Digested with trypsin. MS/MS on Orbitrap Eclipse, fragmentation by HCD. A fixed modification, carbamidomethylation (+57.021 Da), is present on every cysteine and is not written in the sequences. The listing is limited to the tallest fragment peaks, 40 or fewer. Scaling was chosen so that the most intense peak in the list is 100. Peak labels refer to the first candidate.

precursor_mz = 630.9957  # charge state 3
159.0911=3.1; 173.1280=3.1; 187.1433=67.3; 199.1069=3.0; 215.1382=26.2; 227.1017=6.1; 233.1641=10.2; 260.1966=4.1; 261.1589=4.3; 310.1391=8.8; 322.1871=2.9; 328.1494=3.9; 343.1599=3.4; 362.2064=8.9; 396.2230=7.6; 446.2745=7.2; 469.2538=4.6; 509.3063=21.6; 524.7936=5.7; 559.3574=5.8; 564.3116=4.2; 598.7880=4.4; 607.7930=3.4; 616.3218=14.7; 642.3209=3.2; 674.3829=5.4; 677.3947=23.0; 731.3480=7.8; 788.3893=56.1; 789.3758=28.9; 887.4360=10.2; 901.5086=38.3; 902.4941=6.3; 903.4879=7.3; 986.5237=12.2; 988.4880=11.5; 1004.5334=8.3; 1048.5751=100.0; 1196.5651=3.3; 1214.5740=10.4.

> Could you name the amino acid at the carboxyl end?
Arginine (R).

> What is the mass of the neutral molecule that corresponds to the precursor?
The neutral mass is 1889.965 Da, from (m/z − 1.00728) × 3.

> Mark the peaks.
322.19 [y2 +FR]; 469.25 [y3 +F]; 616.32 [y4 +F]; 731.35 [y5 +D]; 887.44 [y7 +VG]; 988.49 [y8 +T]; 1214.57 [y10 +PE]; 607.79 [y10^2]; 509.31 [b5]; 677.39 [b7 +PA]; 903.49 [b9 +PE]; 1004.53 [b10 +T]; 1196.57 [y10-18]; 598.79 [y10-18^2]; 986.52 [b10-18]; 310.14 [int(PET-18)]; 328.15 [int(PET)]; 396.22 [int(PLGQ)]; 564.31 [int(PLGQPA)]

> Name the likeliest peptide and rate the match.
IPLGQPAPETVGDFFFR 0.99

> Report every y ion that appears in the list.
y2, y3, y4, y5, y7, y8 and y10.

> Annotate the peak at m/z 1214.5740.
Assignment for m/z 1214.5740: y10, i.e. the last 10 residues (PETVGDFFFR), charge 1+.

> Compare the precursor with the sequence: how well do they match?
Since the calculated m/z is 630.9965, the error works out to -1.2 ppm.

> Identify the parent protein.
Protein translocation protein SEC63 (SEC63, P14906), residues 573 to 589.